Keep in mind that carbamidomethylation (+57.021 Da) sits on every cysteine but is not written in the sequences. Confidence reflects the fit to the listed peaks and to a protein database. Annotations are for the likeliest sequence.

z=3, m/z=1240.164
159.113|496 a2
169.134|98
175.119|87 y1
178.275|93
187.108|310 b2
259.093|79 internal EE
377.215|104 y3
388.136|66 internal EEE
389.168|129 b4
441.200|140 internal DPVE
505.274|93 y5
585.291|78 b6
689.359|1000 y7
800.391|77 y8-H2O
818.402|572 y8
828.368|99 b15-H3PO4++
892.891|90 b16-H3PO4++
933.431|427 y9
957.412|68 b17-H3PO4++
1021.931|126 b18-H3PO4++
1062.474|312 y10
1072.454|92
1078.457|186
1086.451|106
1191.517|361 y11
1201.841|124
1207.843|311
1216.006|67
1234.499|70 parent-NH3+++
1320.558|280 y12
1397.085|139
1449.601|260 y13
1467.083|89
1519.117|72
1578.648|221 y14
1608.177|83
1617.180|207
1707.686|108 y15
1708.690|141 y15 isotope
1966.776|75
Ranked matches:
1. SVSDPVEDKKEQES(ph)DEEEEEEEEDEPSGATTR, 98%
Theoretical neutral mass: 3717.4698 Da
Share of listed intensity explained: 77%
Order not fixed by the main ion series: S1-V2, S3-D4, P5-V6, E7-E17, P26-S27, G28-A29

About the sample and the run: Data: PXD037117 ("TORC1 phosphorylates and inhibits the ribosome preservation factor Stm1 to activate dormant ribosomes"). Organisms in this study: Saccharomyces cerevisiae and Homo sapiens. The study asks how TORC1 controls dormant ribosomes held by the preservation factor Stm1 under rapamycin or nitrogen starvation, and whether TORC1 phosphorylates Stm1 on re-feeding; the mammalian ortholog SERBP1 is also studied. Conditions of this sample: extract: phosphopeptides (Fe(III)-IMAC enrichment). The instrument used was Orbitrap Fusion Lumos.